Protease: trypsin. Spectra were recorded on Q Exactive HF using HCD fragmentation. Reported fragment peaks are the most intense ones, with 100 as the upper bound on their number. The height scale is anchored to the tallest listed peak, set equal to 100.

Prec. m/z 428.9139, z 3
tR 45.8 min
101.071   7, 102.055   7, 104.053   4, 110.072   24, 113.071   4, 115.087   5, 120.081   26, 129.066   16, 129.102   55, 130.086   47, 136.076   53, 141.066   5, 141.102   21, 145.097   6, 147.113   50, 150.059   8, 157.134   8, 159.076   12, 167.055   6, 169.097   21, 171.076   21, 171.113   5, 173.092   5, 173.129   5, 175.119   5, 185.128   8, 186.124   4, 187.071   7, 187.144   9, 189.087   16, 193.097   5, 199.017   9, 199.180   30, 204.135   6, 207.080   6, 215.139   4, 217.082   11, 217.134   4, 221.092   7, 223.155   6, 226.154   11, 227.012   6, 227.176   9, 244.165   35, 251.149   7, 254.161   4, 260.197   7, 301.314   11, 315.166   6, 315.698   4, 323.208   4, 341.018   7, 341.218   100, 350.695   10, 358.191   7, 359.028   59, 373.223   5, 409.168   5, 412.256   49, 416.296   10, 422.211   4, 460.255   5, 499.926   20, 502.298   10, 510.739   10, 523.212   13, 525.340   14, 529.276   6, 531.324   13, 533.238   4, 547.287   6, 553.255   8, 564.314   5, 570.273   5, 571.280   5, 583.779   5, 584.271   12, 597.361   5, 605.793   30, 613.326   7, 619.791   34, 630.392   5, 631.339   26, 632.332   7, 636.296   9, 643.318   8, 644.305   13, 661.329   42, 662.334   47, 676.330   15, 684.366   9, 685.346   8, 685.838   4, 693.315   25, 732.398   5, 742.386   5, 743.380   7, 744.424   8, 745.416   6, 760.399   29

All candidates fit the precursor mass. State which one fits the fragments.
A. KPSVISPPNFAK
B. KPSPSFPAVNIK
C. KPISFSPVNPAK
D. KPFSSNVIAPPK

It's D: KPFSSNVIAPPK.

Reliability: 99%
Fragment matches: 120.081 is immonium F, 129.102 is y1-H2O, 130.086 is y1-NH3, 147.113 is y1, 171.113 is y3²⁺, 226.154 is b2, 244.165 is y2, 323.208 is y3-H2O, 341.218 is y3, 373.223 is b3, 412.256 is y4, 460.255 is b4, 525.340 is y5, 529.276 is b5-H2O, 533.238 is internal-PFSSN, 547.287 is b5, 643.318 is b6-H2O, 644.305 is b6-NH3, 661.329 is b6, 742.386 is b7-H2O, 760.399 is b7